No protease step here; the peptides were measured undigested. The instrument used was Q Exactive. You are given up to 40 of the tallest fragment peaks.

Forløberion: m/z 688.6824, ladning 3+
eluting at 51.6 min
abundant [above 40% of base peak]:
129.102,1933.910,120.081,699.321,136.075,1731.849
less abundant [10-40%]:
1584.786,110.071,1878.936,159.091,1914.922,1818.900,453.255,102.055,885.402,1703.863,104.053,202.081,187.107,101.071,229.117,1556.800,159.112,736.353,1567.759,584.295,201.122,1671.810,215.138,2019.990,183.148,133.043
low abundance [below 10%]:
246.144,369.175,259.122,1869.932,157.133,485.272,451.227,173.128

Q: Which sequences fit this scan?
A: RAPQMDWSKKNELFSNL
Conf.: 99%

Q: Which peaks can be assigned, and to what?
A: 101.071 -> imm Q; 102.055 -> imm E; 104.053 -> imm M; 120.081 -> imm F; 159.091 -> imm W; 202.081 -> int. SN; 229.117 -> y2-NH3; 246.144 -> y2; 453.255 -> b4; 485.272 -> int. KNEL; 584.295 -> b5; 699.321 -> b6; 736.353 -> b12^2; 885.402 -> b7; 1556.800 -> a13; 1567.759 -> b13-NH3; 1584.786 -> b13; 1703.863 -> a14; 1731.849 -> b14; 1818.900 -> b15; 1914.922 -> b16-H2O

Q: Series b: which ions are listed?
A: b4, b5, b6, b7, b12, b13, b14 and b15.